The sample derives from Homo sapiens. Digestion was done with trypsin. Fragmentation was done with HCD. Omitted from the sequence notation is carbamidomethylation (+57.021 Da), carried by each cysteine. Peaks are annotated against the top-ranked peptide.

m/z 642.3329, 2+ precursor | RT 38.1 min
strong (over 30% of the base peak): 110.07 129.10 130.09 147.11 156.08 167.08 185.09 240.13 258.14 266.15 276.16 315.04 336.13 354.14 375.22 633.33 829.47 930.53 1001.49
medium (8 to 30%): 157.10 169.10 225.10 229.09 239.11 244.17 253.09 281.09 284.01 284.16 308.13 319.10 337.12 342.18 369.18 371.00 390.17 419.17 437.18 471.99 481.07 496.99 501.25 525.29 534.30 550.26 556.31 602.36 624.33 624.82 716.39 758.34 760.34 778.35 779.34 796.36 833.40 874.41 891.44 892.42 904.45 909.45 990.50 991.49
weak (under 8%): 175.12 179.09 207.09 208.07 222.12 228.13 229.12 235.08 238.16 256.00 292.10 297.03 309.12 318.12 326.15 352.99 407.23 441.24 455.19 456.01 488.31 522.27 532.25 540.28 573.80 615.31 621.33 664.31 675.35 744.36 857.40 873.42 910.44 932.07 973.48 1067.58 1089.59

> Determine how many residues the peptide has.
Residue count: 11.

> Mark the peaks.
mz,ion
110.07,imm(H)
129.10,y1-H2O
130.09,y1-NH3
147.11,y1
225.10,int N(deam)H-CO
228.13,int LN
229.09,int NN
229.12,int VE
239.11,int HT
253.09,int N(deam)H
258.14,y2-H2O
276.16,y2
326.15,a3
336.13,b3-H2O
337.12,b3-NH3
342.18,int LNN
354.14,b3
375.22,y3
390.17,b7-NH3 2+
437.18,b4-H2O
455.19,b4
488.31,y4
525.29,y9-H2O 2+
534.30,y9 2+
550.26,b5-H2O
602.36,y5
633.33,precursor-H2O 2+
664.31,b6-H2O
716.39,y6
778.35,b7-H2O
779.34,b7-NH3
796.36,b7
829.47,y7
891.44,b8-H2O
892.42,b8-NH3
909.45,b8
930.53,y8
990.50,b9-H2O
991.49,b9-NH3
1067.58,y9

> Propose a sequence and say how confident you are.
TN(deam)HTLNNLVEK (0.99)

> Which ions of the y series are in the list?
y1, y2, y3, y4, y5, y6, y7, y8 and y9.

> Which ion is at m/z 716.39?
Ion y6 is the peak at m/z 716.39: the last 6 residues (NNLVEK), charge 1+.

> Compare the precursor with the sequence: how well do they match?
From the calculated m/z, 642.3331, an error of -0.4 ppm follows.

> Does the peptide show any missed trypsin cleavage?
Count: 0.